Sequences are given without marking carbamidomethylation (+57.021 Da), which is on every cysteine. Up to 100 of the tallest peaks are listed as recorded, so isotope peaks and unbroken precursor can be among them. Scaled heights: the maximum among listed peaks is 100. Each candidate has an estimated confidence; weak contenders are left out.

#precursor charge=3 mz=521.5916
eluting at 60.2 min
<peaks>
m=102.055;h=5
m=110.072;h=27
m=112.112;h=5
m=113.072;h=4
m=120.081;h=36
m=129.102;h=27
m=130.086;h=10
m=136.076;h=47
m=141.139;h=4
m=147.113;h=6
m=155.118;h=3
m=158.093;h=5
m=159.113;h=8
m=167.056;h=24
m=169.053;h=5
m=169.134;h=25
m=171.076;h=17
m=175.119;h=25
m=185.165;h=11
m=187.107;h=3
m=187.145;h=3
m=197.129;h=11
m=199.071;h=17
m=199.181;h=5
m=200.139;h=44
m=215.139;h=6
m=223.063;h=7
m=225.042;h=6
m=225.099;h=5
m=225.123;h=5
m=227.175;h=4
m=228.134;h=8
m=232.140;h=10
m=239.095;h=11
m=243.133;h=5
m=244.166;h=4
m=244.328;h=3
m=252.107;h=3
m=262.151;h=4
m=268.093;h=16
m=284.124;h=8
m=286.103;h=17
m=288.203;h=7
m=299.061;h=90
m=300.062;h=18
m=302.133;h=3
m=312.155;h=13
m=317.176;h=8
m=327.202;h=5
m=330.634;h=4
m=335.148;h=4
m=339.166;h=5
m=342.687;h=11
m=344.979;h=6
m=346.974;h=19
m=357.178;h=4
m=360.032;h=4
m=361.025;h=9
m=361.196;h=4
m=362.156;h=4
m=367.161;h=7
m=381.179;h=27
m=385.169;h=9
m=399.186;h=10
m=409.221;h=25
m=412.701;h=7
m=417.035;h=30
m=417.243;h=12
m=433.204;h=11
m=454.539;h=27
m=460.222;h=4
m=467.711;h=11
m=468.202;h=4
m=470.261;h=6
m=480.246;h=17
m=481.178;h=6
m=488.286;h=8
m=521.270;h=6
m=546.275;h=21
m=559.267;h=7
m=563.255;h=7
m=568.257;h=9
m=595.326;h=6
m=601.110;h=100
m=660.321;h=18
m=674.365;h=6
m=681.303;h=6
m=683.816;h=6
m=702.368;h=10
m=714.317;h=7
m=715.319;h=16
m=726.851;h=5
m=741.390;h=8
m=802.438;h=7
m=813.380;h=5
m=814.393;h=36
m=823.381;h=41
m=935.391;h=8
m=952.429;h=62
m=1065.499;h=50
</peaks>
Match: [Delta:H(2)C(2)]-LGDSVIEYNHSFR
Confidence: high
Mods: an acetaldehyde adduct on the N-terminus
Mass error: +0.3 ppm
Intensity explained: 37%
Cleavages seen: 10 of 12
Source protein: Dynein axonemal heavy chain 7 (Dhc36C, A0A6H2EJG3)
Measured neutral mass: 1561.753 Da
Stretches of unproven order: L1-G2, S11-F12
Assigned peaks: y1 at 175.119; y3 at 409.221; y4 at 546.275; y5 at 660.321; y6 at 823.381; y7 at 952.429; y8 at 1065.499; y11++ at 683.816; b2 at 197.129; b3 at 312.155; b4 at 399.186; y1-NH3 at 158.093; y7-NH3 at 935.391; y7-H2O++ at 467.711; y7-NH3++ at 468.202; b4-H2O at 381.179; b5-H2O at 480.246; a1 at 112.112; a2 at 169.134; internal DSV-H2O at 284.124; internal DSV at 302.133; imm. E at 102.055; imm. H at 110.072; imm. F at 120.081; imm. Y at 136.076

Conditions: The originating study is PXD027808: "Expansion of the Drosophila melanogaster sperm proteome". The sample analysed here came from Drosophila melanogaster. Sample details: strain: w1118; material: sperm from seminal vesicles; time: 7 days old; medium: cornmeal medium. The proteins were cleaved with trypsin. Instrument for these spectra: Q Exactive.